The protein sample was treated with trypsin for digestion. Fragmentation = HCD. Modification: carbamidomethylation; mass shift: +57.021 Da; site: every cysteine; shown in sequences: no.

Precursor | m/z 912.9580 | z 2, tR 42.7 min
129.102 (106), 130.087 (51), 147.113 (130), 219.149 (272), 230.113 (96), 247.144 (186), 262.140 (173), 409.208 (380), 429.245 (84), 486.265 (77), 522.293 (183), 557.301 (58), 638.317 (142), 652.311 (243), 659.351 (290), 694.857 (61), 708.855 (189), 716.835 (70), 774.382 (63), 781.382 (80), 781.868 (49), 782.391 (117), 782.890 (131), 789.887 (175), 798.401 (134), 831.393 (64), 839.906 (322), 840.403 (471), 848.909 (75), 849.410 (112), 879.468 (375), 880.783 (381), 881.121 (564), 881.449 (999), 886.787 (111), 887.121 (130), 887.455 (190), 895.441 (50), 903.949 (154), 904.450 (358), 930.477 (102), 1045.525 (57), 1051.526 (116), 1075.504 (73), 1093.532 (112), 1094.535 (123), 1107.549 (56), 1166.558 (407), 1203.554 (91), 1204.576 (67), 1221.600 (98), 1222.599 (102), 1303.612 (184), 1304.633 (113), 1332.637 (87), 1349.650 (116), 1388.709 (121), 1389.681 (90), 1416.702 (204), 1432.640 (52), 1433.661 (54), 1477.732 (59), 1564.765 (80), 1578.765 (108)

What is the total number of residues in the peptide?
Residue count: 14.

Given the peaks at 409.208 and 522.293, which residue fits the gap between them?
A residue mass of 113.084, that of leucine or isoleucine (L/I), matches the observed gap of 113.085.

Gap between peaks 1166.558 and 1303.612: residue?
Spacing 137.054 -> histidine (H), residue mass 137.059.

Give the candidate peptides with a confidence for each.
FVTQQQYRDHLFDK
How sure: 99%

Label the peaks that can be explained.
m/z 129.10: y1-H2O
m/z 130.09: y1-NH3
m/z 147.11: y1
m/z 219.15: a2
m/z 230.11: int(TQ)
m/z 247.14: b2
m/z 262.14: y2
m/z 409.21: y3
m/z 522.29: y4
m/z 652.31: b10++
m/z 659.35: y5
m/z 708.86: b11++
m/z 774.38: y6
m/z 782.39: b12++
m/z 782.89: b12++ 13C
m/z 789.89: y12++
m/z 831.39: b13-NH3++
m/z 839.91: b13++
m/z 840.40: b13++ 13C
m/z 903.95: precursor-H2O++
m/z 904.45: precursor-NH3++
m/z 930.48: y7
m/z 1051.53: b8
m/z 1093.53: y8
m/z 1094.54: y8 13C
m/z 1166.56: b9
m/z 1204.58: y9-NH3
m/z 1221.60: y9
m/z 1222.60: y9 13C
m/z 1303.61: b10
m/z 1332.64: y10-NH3
m/z 1349.65: y10
m/z 1388.71: a11
m/z 1416.70: b11
m/z 1578.77: y12

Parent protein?
E3 SUMO-protein ligase ZNF451 (ZNF451, Q9Y4E5), residues 221 to 234.

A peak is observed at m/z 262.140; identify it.
Assignment for m/z 262.140: y2, i.e. the last 2 residues (DK), charge 1+.

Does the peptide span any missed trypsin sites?
1 altogether: after R8.